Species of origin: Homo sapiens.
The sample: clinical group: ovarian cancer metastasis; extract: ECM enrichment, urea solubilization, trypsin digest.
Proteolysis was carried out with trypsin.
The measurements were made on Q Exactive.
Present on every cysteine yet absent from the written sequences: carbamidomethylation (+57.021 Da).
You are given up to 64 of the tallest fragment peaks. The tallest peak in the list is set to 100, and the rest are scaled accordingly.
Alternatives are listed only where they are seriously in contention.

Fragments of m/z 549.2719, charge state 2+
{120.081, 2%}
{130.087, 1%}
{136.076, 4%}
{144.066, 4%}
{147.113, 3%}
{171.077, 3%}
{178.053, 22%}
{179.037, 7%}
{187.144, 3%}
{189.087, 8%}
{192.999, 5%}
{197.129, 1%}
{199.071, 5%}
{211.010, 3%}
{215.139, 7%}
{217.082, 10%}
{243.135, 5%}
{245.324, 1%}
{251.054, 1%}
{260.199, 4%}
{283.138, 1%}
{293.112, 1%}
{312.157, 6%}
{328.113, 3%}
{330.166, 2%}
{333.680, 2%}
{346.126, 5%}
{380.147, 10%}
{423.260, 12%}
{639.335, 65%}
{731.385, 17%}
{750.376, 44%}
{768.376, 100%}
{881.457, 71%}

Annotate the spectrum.
y1 147.11 | y2 260.20 | y3 423.26 | y5 639.34 | y6 768.38 | y7 881.46 | b2 217.08 | b3 330.17 | y1-NH3 130.09 | y6-H2O 750.38 | b2-H2O 199.07 | b3-H2O 312.16 | a2 189.09 | internal TL-CO 187.14 | internal TL-H2O 197.13 | internal TL 215.14 | internal LE 243.14 | internal EY 293.11 | internal ESE-H2O 328.11 | internal ESE 346.13 | internal SEY 380.15 | imm Y 136.08

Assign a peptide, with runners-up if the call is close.
DTLESEYLK [99%]

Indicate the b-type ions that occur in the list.
b2 and b3.

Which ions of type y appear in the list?
y1, y2, y3, y5, y6 and y7.

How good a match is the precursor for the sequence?
From the calculated m/z, 549.2717, an error of +0.4 ppm follows.